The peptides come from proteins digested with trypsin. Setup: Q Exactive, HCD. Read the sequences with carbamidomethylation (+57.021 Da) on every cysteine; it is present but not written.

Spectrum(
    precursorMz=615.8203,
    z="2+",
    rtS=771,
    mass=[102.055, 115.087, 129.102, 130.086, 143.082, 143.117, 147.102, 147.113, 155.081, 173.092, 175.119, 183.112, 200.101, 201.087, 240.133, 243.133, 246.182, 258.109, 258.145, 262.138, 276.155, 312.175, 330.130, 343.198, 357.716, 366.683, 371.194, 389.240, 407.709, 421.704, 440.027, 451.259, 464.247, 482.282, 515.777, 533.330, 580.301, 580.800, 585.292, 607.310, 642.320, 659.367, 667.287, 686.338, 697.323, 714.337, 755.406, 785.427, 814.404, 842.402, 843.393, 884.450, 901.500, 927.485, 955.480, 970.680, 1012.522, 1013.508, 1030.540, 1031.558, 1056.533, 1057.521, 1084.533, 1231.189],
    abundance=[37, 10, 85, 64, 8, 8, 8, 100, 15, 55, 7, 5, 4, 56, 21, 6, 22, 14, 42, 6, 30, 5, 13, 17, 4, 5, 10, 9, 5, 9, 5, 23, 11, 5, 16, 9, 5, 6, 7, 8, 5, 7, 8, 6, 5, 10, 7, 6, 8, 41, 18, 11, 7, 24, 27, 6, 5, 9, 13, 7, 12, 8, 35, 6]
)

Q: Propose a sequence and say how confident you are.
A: AEEVREQLEK
Chance of being right: 0.99

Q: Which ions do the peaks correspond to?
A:
* 147.113 = y1
* 276.155 = y2
* 389.240 = y3
* 901.500 = y7
* 451.259 = y7 2+
* 1030.540 = y8
* 515.777 = y8 2+
* 580.301 = y9 2+
* 201.087 = b2
* 330.130 = b3
* 585.292 = b5
* 714.337 = b6
* 842.402 = b7
* 421.704 = b7 2+
* 955.480 = b8
* 1084.533 = b9
* 129.102 = y1-H2O
* 130.086 = y1-NH3
* 258.145 = y2-H2O
* 785.427 = y6-NH3
* 1013.508 = y8-NH3
* 697.323 = b6-NH3
* 173.092 = a2
* 814.404 = a7
* 927.485 = a8
* 1056.533 = a9
* 607.310 = precursor-NH3 2+
* 243.133 = int. LE
* 258.109 = int. EQ
* 371.194 = int. EQL
* 102.055 = immonium E
* 580.800 = y9 2+ M+1

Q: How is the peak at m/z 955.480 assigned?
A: m/z 955.480 corresponds to b8, i.e. the first 8 residues (AEEVREQL), charge 1+.

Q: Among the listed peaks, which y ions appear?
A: y1, y2, y3, y7, y8 and y9.

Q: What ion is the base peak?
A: m/z 147.113 is identified as y1, representing the last residue (K), charge 1+.

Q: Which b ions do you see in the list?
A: b2, b3, b5, b6, b7, b8 and b9.